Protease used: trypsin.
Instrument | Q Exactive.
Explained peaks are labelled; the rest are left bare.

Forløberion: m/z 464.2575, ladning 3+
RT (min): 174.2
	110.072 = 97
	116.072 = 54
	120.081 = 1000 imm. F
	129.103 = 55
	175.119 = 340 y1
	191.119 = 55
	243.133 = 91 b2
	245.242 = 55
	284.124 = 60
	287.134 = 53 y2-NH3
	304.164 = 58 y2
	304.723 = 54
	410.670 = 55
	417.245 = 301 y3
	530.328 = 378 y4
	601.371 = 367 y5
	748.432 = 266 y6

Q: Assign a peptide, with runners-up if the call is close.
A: LEDSVVFALIER
Est. probability: 0.99
Alternatives: none

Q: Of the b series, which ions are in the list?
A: b2.